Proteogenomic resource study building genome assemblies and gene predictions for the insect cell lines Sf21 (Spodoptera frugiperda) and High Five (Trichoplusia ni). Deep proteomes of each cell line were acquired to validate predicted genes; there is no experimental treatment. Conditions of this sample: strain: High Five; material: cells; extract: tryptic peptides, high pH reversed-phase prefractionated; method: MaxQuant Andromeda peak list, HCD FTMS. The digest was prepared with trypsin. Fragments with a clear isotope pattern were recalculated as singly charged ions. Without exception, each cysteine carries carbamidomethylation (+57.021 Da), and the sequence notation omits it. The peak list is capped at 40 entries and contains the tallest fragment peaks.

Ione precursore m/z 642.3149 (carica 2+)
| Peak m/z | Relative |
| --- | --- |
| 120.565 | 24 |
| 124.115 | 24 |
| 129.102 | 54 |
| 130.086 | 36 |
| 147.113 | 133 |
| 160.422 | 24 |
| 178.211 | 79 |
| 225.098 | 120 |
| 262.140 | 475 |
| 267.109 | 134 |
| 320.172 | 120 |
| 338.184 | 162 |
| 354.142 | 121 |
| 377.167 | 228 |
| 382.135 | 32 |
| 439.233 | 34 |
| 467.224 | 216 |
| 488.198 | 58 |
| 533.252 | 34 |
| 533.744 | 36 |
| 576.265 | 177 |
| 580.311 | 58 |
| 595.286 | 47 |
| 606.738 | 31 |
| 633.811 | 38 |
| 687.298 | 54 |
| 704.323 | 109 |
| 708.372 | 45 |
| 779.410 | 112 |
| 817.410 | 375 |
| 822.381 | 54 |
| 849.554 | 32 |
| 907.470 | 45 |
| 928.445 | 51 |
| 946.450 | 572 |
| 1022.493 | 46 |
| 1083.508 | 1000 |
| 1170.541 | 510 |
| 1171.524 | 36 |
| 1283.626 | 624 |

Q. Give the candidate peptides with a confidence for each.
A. ISHELQAQN(deam)DK
How sure: almost certain
Runners-up: -

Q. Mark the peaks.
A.
147.113 → y1
262.140 → y2
377.167 → y3
576.265 → y5
704.323 → y6
817.410 → y7
946.450 → y8
1083.508 → y9
1170.541 → y10
338.184 → b3
467.224 → b4
580.311 → b5
708.372 → b6
779.410 → b7
907.470 → b8
1022.493 → b9
129.102 → y1-H2O
130.086 → y1-NH3
488.198 → y4-NH3
687.298 → y6-NH3
928.445 → y8-H2O
533.252 → y9-H2O^2
533.744 → y9-NH3^2
320.172 → b3-H2O
439.233 → a4
633.811 → parent-NH3^2
1283.626 → parent
225.098 → int SH
267.109 → int HE
354.142 → int SHE

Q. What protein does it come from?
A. 26S proteasome regulatory subunit 6A-B (LOC118275405, A0A2H1WL04, Spodoptera frugiperda), residues 51 to 61; it is shared, with other genes numbering 1.

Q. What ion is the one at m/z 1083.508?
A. Peak at m/z 1083.508, assigned y9: the last 9 residues (HELQAQNDK), charge 1+.

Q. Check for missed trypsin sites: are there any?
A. Missed cleavages: none.